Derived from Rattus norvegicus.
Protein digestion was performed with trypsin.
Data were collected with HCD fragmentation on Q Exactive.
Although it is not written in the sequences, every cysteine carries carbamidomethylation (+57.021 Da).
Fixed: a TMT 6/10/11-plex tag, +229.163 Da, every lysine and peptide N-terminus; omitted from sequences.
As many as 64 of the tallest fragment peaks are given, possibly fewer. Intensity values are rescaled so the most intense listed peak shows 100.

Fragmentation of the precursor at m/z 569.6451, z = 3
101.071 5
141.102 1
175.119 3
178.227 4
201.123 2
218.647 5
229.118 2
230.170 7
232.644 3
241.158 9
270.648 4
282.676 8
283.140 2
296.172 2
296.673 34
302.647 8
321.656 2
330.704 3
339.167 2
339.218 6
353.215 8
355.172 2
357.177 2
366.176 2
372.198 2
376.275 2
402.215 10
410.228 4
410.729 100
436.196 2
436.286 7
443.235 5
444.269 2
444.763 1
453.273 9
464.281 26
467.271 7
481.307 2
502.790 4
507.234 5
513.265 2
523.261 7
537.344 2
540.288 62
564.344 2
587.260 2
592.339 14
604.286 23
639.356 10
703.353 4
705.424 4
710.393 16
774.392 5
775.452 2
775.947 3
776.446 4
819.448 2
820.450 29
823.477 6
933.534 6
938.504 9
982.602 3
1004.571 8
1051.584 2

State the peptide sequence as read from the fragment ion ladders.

With m/z 569.6451 and charge 3+, the precursor has a neutral mass of 1705.913 Da.

Start at 19.018 (water plus a proton) and follow the y series from the C-terminus:
y1 175.119: +156.101 = R
y3 436.196: +261.077 = possibly C(+57.02) + T, or M(+15.99) + N
y4 507.234: +71.038 = A
y5 604.286: +97.052 = P
y6 703.353: +99.067 = V
y7 774.392: +71.039 = A
From the final y ion to the full peptide (MH+): 932.53 = an unread stretch

b ions, from the N-terminus, starting at a proton (1.007):
b2 464.281: +463.274 = possibly A + Y, or F + S, or H + P, after taking off the terminal +229.16
b3 592.339: +128.058 = Q
b4 705.424: +113.085 = L/I
b5 820.450: +115.026 = D
b6 933.534: +113.084 = L/I
b7 1004.571: +71.037 = A

Sequence with mass gaps: <gap 463.274>QLDLAVPA<gap 261.077>R. Mass does not tell L from I, so L stands for either.

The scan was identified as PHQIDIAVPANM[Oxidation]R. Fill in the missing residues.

463.274 Da is [TMT6plex]-PH, whose residues add up to 463.275.
261.077 Da is NM[Oxidation], whose residues add up to 261.078.
Peptide mass: 1705.914 Da (calculated).

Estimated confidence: firm
Annotation: {"imm(Q)": 101.071, "y1": 175.119, "int ID-CO": 201.123, "int ID": 229.118, "intact tag": 230.170, "b2²⁺": 232.644, "y5-CH4SO²⁺": 270.648, "int PAN": 283.140, "b3²⁺": 296.673, "y5²⁺": 302.647, "b4²⁺": 353.215, "int QID": 357.177, "y3-CH4SO": 372.198, "b5-NH3²⁺": 402.215, "b5²⁺": 410.729, "y3": 436.196, "a2": 436.286, "y4-CH4SO": 443.235, "b2": 464.281, "b6²⁺": 467.271, "b7²⁺": 502.790, "y4": 507.234, "y5-CH4SO": 540.288, "a3": 564.344, "y5-NH3": 587.260, "b3": 592.339, "y5": 604.286, "y6-CH4SO": 639.356, "y6": 703.353, "b4": 705.424, "y7-CH4SO": 710.393, "y7": 774.392, "b5": 820.450, "y8-CH4SO": 823.477, "b6": 933.534, "y9-CH4SO": 938.504, "b7": 1004.571, "y10-CH4SO": 1051.584}